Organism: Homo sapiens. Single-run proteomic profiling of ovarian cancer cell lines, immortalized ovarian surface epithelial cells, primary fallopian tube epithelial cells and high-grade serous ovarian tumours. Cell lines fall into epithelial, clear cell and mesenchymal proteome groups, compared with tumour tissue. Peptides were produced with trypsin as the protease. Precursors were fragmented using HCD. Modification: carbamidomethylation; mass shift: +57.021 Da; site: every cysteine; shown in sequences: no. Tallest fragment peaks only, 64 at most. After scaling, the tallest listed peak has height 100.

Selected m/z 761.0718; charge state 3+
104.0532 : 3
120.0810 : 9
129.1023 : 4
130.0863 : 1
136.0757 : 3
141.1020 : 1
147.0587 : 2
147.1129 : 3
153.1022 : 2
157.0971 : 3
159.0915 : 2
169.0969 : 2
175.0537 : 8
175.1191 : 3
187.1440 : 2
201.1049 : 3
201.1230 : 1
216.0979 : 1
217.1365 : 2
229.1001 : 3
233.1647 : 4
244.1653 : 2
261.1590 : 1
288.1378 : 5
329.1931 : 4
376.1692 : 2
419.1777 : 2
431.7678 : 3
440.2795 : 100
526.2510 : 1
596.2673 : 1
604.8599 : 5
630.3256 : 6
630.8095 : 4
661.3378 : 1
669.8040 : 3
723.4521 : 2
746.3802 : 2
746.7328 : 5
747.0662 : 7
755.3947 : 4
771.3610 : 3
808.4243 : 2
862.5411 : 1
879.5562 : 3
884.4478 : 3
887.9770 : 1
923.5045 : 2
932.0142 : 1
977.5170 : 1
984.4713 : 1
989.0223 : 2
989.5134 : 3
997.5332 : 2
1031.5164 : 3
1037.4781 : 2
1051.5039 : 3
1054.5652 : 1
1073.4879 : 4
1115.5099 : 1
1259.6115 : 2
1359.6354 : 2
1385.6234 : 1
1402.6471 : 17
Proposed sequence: (carb)-MIMATNRPDTLDPALLRPGR (prob. 90%)
PTMs: carbamylation on the N-terminus
Elemental formula: C96H165N31O29S2
Calculated monoisotopic mass: 2280.1831 Da
Precursor mass error: +4.6 ppm
Matched intensity: 62%
Backbone bonds with an ion: 7 of 19
Source protein: 26S proteasome regulatory subunit 10B (PSMC6, P62333)
Location: 275-294
Measured neutral mass: 2280.194 Da
Assigned peaks: {"104.0532": "imm M", "141.1020": "int. PA-CO", "147.0587": "a1", "169.0969": "int. PA", "175.0537": "b1", "175.1191": "y1", "216.0979": "int. TN", "288.1378": "b2", "329.1931": "y3", "419.1777": "b3", "431.7678": "y8-NH3(2+)", "440.2795": "y8(2+)", "604.8599": "y11(2+)", "755.3947": "precursor-NH3(3+)", "879.5562": "y8", "887.9770": "y16-NH3(2+)", "923.5045": "y17-NH3(2+)", "932.0142": "y17(2+)", "989.0223": "y18-NH3(2+)", "997.5332": "y18(2+)", "1073.4879": "b9", "1385.6234": "b12-NH3", "1402.6471": "b12"}